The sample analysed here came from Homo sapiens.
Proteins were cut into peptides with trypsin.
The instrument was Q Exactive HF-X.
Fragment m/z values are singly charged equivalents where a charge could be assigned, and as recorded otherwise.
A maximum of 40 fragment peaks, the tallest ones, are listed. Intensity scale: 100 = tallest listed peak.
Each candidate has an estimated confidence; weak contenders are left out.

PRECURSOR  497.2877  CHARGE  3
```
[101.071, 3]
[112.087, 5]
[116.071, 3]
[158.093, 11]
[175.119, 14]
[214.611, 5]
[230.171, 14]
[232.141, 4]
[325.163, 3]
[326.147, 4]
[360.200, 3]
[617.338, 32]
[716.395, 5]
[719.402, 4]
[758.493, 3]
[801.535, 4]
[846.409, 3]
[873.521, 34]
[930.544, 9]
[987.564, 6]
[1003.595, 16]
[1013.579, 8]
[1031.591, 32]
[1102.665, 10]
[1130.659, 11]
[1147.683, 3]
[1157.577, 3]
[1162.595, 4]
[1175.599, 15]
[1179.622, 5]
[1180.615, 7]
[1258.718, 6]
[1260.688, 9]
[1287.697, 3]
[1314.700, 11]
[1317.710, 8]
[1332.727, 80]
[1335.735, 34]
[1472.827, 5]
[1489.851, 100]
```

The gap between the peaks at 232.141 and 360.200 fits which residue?
That is a gap of 128.059, so it matches glutamine (Q) (residue mass 128.059).

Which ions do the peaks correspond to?
y1 +R (175.12) | y2 +G (232.14) | y3 +Q (360.20) | y6 +GTV (617.34) | y8 +ND (846.41) | b3 +[TMT6plex]-GK[TMT6plex]N (758.49) | b4 +D (873.52) | b5 +G (930.54) | b6 +T (1031.59) | b7 +V (1130.66) | b8 +Q (1258.72) | y1-NH3 (158.09) | b6-H2O (1013.58) | a6 (1003.60) | a7 (1102.67) | parent (1489.85) | imm(Q) (101.07) | imm(R-NH3) (112.09) | intact tag (230.17)

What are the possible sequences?
#1 [TMT6plex]-GK[TMT6plex]NDGTVQGR - near certain, 99%

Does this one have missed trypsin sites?
Count: 1. Location: after K2.